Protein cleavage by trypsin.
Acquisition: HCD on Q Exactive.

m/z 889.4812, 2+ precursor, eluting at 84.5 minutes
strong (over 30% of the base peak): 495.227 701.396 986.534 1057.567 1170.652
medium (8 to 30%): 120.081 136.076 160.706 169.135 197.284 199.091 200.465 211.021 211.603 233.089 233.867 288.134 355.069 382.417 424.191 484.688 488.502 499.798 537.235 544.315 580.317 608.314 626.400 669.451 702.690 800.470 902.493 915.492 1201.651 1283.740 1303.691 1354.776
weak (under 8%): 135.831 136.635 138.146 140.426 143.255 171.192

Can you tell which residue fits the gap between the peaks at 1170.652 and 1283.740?
The difference is 113.088, which corresponds to leucine or isoleucine (L/I), residue mass 113.084.

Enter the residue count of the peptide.
It contains 17 residues.

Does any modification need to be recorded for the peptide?
Yes, record oxidation on M1.

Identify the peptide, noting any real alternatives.
1) M(+15.99)LYAIIAADVPGSLTAR: secure

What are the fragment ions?
| m/z | ion |
|---|---|
| 701.396 | y7+ |
| 800.470 | y8+ |
| 915.492 | y9+ |
| 986.534 | y10+ |
| 1057.567 | y11+ |
| 1170.652 | y12+ |
| 1283.740 | y13+ |
| 1354.776 | y14+ |
| 424.191 | b3+ |
| 495.227 | b4+ |
| 608.314 | b5+ |
| 544.315 | b5-CH4SO+ |
| 580.317 | a5+ |
| 136.076 | imm. Y |

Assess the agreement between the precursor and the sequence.
The calculated value is m/z 889.4795, and the resulting error is +1.9 ppm.

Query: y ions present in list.
y7, y8, y9, y10, y11, y12, y13 and y14.